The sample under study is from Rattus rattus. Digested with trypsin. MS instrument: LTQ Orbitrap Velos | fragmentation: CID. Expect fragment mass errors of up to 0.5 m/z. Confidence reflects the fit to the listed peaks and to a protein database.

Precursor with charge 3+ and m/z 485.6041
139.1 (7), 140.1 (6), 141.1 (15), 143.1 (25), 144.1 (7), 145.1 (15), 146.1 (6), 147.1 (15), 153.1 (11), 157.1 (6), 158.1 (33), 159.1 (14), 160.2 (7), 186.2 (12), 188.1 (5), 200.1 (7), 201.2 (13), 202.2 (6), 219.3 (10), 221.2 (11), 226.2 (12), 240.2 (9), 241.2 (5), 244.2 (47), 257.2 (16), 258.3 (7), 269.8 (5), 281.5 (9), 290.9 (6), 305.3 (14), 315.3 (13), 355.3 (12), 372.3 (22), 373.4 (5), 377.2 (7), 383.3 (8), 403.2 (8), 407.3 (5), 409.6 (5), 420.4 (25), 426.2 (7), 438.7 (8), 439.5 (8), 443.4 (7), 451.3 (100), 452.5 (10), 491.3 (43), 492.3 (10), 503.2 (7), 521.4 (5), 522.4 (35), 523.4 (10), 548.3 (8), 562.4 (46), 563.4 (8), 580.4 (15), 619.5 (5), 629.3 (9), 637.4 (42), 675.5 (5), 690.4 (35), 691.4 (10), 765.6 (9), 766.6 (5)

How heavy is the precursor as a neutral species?
The value is 1453.790 Da, the product of (m/z − 1.00728) and 3.

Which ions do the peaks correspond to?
[(451.3, "y1+ +K[iTRAQ8plex]"), (226.2, "y1++"), (522.4, "y2+ +A"), (637.4, "y3+ +D"), (383.3, "y4++ +Q"), (420.4, "b1+ +[iTRAQ8plex]-D"), (491.3, "b2+ +A"), (562.4, "b3+ +A"), (690.4, "b4+ +Q"), (619.5, "y3-H2O+"), (452.5, "y1+ isotope"), (492.3, "b2+ isotope"), (523.4, "y2+ isotope"), (563.4, "b3+ isotope"), (691.4, "b4+ isotope")]

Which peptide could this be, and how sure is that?
[iTRAQ8plex]-DAAQQDAK[iTRAQ8plex]
Estimated confidence: 0.99

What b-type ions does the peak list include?
b1, b2, b3 and b4.

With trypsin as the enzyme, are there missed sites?
None present.

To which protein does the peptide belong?
Ubiquitin domain-containing protein UBFD1 (Ubfd1, A6I8V8, Rattus norvegicus), residues 227 to 234.